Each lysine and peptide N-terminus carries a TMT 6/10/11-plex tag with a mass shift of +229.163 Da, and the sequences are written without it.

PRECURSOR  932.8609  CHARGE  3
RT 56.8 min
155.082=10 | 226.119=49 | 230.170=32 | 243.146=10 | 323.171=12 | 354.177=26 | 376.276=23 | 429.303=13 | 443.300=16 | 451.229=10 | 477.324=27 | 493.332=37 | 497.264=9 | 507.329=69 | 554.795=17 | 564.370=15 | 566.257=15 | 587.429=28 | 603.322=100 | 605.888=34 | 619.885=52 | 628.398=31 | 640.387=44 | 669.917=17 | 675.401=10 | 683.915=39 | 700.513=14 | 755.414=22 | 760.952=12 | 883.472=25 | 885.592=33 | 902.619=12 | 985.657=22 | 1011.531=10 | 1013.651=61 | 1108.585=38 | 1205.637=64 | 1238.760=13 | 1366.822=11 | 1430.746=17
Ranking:
1) KIGQQPQQPGAPPQQDYTK [99%]
PTMs: only the fixed ones; Intensity explained: 85%; Organism: Homo sapiens; Measured neutral mass: 2795.561 Da; Residues whose order the peaks leave open: G3-Q4, P6-Q7, P9-G10
Matched peaks:
| m/z | ion |
|---|---|
| 376.276 | y1 |
| 477.324 | y2 |
| 640.387 | y3 |
| 755.414 | y4 |
| 883.472 | y5 |
| 1011.531 | y6 |
| 1108.585 | y7 |
| 554.795 | y7++ |
| 1205.637 | y8 |
| 603.322 | y8++ |
| 1430.746 | y11 |
| 587.429 | b1 |
| 700.513 | b2 |
| 885.592 | b4 |
| 443.300 | b4++ |
| 1013.651 | b5 |
| 507.329 | b5++ |
| 1238.760 | b7 |
| 619.885 | b7++ |
| 1366.822 | b8 |
| 683.915 | b8++ |
| 760.952 | b10++ |
| 497.264 | y6-H2O++ |
| 675.401 | b8-NH3++ |
| 985.657 | a5 |
| 155.082 | int PG |
| 226.119 | int QP |
| 323.171 | int PPQ |
| 354.177 | int QQP |
| 451.229 | int PQQP |
| 566.257 | int PPQQD |
| 230.170 | cleaved tag |

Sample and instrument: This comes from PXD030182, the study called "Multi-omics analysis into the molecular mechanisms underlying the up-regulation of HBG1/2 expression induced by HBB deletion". Organism of origin: Homo sapiens. Conditions of this sample: strain: HUDEP2; material: cells; mixed conditions: wild type and HBB knockout. Digestion of the proteins employed trypsin. Instrument = LTQ Orbitrap; fragmentation = HCD.